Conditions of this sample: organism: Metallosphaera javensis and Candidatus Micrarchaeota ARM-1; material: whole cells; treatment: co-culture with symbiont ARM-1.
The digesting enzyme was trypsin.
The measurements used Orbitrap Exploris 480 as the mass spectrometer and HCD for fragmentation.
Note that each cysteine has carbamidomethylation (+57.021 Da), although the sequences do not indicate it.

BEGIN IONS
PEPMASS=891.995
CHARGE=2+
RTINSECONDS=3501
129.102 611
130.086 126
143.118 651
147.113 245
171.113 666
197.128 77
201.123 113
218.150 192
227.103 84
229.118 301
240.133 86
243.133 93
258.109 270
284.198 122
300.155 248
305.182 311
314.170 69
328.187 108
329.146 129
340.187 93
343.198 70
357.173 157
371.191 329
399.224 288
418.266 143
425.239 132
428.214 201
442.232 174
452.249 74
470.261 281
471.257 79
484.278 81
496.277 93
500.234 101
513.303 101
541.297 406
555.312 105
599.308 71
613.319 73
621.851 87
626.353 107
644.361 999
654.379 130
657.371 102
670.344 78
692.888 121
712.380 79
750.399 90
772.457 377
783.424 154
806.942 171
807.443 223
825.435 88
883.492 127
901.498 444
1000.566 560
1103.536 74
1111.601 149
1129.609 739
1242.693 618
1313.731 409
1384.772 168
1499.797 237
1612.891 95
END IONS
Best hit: AVLDAALEVEKPEISAK (99%)
PTMs: none
Formula: C79H135N19O27
Monoisotopic mass: 1781.9775 Da
Cleavages seen: 14 of 16
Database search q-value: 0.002
Precursor neutral mass: 1781.975 Da
Peptide ends: one end was not made by the enzyme
Stretches of unproven order: A1-V2, P12-E13
Annotated peaks:
- y1-H2O, 129.102
- y1-NH3, 130.086
- a2, 143.118
- y1, 147.113
- b2, 171.113
- y2-NH3, 201.123
- y2, 218.150
- int PE, 227.103
- int LD, 229.118
- int LE, 243.133
- int DAA, 258.109
- b3, 284.198
- int LDA, 300.155
- y3, 305.182
- int ALE, 314.170
- int VLD, 328.187
- int PEI, 340.187
- int LDAA, 371.191
- b4, 399.224
- y4, 418.266
- b5-H2O, 452.249
- b5, 470.261
- a6, 513.303
- b6, 541.297
- y11^2, 621.851
- y6-H2O, 626.353
- y6, 644.361
- b7, 654.379
- y12^2, 657.371
- y13^2, 692.888
- y14^2, 750.399
- y7, 772.457
- b8, 783.424
- y15^2, 806.942
- y15^2 13C, 807.443
- y8, 901.498
- y9, 1000.566
- y10-H2O, 1111.601
- y10, 1129.609
- y11, 1242.693
- y12, 1313.731
- y13, 1384.772
- y14, 1499.797
- y15, 1612.891